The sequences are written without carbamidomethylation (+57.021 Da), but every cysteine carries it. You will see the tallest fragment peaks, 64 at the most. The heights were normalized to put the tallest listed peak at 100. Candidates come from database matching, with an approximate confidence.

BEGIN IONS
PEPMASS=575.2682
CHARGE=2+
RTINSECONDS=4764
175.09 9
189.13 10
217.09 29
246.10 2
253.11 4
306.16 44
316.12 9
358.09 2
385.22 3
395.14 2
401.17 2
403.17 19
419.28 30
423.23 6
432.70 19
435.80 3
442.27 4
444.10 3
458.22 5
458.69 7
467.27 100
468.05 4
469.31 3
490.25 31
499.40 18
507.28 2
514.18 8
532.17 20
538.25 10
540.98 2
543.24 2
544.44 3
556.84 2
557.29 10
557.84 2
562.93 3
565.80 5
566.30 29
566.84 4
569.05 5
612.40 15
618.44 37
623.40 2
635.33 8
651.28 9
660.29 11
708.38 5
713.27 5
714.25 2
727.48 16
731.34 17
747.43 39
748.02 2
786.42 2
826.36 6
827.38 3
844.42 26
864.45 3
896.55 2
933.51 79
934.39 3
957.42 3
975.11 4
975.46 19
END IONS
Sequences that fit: {"SEWEQALMR": "very strong"}
Monoisotopic mass: 1148.5284 Da; Error: -5.7 ppm; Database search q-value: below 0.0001; Protein's organism: Prymnesium parvum; Neutral mass: 1148.522 Da
Ion assignments:
mz,ion
175.09,y1
189.13,a2
217.09,b2
306.16,y2
385.22,b3-H2O
401.17,y3-H2O
403.17,b3
419.28,y3
467.27,y7 2+
490.25,y4
514.18,b4-H2O
532.17,b4
566.30,prec-H2O 2+
618.44,y5
660.29,b5
713.27,b6-H2O
731.34,b6
747.43,y6
826.36,b7-H2O
844.42,b7
933.51,y7
934.39,y7 M+1
957.42,b8-H2O
975.46,b8

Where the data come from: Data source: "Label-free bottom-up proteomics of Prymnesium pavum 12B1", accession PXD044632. Species: Prymnesium parvum. Digestion was done with trypsin. These are CID spectra acquired on Orbitrap Fusion. Fragment tolerance: 0.5 m/z.